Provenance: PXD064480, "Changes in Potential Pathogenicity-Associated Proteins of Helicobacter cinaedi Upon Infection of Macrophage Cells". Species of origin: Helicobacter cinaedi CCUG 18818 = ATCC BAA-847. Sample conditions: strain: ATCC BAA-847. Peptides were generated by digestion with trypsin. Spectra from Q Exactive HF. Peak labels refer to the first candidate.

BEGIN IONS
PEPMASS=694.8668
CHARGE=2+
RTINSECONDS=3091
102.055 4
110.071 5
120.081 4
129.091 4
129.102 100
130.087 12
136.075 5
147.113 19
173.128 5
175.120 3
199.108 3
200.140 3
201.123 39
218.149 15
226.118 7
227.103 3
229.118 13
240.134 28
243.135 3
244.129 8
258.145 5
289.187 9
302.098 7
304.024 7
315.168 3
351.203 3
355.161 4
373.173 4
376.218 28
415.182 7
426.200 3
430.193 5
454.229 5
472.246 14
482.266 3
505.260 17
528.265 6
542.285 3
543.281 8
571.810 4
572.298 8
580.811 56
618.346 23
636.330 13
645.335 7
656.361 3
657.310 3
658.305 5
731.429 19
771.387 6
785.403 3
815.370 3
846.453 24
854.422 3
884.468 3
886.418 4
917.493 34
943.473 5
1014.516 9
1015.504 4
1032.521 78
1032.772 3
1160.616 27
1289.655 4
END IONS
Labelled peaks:
m/z 147.113: y1
m/z 218.149: y2
m/z 289.187: y3
m/z 376.218: y4
m/z 505.260: y5
m/z 618.346: y6
m/z 731.429: y7
m/z 846.453: y8
m/z 917.493: y9
m/z 1032.521: y10
m/z 1160.616: y11
m/z 580.811: y11(2+)
m/z 1289.655: y12
m/z 645.335: y12(2+)
m/z 229.118: b2
m/z 543.281: b5
m/z 658.305: b6
m/z 771.387: b7
m/z 884.468: b8
m/z 129.102: y1-H2O
m/z 130.087: y1-NH3
m/z 200.140: y2-H2O
m/z 1014.516: y10-H2O
m/z 1015.504: y10-NH3
m/z 571.810: y11-H2O(2+)
m/z 572.298: y11-NH3(2+)
m/z 636.330: y12-H2O(2+)
m/z 454.229: b4-H2O
m/z 201.123: a2
m/z 240.134: EK-H2O internal
m/z 243.135: LE internal
m/z 244.129: KD internal
m/z 258.145: EK internal
m/z 302.098: DAD internal
m/z 315.168: KDA internal
m/z 355.161: EKD-H2O internal
m/z 373.173: EKD internal
m/z 415.182: DADL internal
m/z 430.193: KDAD internal
m/z 102.055: E immonium
Putative IDs:
- VEKDADLLESAAK	99%
Modified residues: none | Molecular formula: C59H101N15O23 | Calculated mass: 1387.7195 Da | Mass error: -0.3 ppm | Matched intensity: 86% | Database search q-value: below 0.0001 | Precursor neutral mass: 1387.719 Da | Residues whose order the peaks leave open: none